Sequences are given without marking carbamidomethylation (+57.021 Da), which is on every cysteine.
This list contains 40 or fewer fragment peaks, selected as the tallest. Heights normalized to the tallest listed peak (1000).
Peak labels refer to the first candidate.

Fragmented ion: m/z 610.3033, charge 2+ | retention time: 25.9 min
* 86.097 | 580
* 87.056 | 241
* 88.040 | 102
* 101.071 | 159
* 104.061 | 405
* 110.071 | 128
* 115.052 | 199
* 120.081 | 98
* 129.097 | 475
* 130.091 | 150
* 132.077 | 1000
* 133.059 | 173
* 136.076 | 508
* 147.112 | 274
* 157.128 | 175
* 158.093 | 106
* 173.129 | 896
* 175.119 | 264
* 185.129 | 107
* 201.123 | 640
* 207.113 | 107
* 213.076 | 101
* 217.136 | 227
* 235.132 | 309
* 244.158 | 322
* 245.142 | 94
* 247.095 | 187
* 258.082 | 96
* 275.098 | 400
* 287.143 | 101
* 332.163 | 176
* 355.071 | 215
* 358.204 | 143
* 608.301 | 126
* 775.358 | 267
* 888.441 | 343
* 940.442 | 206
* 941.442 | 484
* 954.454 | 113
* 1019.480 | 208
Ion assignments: 86.097 imm. L/I | 87.056 imm. N | 101.071 imm. Q | 147.112 y1 | 173.129 a2 | 201.123 b2 | 332.163 b3 | 775.358 y6 | 888.441 y7 | 1019.480 y8
Proposed sequence: SLMLNEQEQK
Confidence: 90%
Alternatives: -
Mods: none
Elemental formula: C50H86N14O19S
Precursor mass error: +0.5 ppm
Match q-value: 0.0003
Observed mass: 1218.592 Da
Order not fixed by the main ion series: S1-L2, N5-Q9

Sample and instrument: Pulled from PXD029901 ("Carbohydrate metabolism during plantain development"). The sample comes from Musa AAB Group. Fruit pulp proteomes of two plantain banana cultivars were followed from bunch emergence to maturity to study starch and sugar synthesis and breakdown. Five plants per cultivar were sampled repeatedly, one fruit per plant, at successive weeks after bunch emergence (6 to 12 weeks analysed by proteomics), combined with metabolite quantification and flux modelling. Lyophilized fruit pulp; phenol extraction with ammonium acetate precipitation; 20 µg protein trypsin digested, C18 spin column cleanup; Ultimate 3000 UPLC with Q Exactive Orbitrap; label-free quantification in Progenesis with Mascot search. Recorded for this sample: material: fruit pulp; extract: phenol extraction, ammonium acetate precipitation, tryptic digest. Protein digestion was performed with trypsin. Analysis was carried out on Q Exactive.